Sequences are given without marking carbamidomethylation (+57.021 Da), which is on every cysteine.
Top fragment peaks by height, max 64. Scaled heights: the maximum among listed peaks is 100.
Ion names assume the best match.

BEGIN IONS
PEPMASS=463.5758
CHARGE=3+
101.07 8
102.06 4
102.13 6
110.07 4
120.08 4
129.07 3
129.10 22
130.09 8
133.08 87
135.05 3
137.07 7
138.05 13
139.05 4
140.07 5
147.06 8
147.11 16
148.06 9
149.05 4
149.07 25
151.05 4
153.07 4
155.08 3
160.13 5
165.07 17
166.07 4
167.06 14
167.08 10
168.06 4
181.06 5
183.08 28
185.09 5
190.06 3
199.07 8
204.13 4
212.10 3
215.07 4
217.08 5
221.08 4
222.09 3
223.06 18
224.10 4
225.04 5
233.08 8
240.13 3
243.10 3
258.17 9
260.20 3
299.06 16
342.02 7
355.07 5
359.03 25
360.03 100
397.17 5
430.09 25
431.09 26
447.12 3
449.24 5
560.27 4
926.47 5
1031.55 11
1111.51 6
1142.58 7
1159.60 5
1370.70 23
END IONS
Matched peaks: {"y1": 147.11, "y2": 260.20, "y8": 1031.55, "y9": 1159.60, "y1-H2O": 129.10, "y1-NH3": 130.09, "y9-NH3": 1142.58, "b2-H2O": 212.10, "b9-H2O": 1111.51, "a1": 101.07, "immonium E": 102.06}
Match: QTQTEREQQLK (confidence 0.90)
Theoretical neutral mass: 1387.7056 Da; Explained intensity: 13%; Protein's organism: Danio rerio

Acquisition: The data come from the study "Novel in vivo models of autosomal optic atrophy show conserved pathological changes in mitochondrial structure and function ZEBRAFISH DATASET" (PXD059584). Source organism: Danio rerio. The digestion used trypsin. The instrument was Q Exactive. Note that fragments of known charge are reported as if singly charged.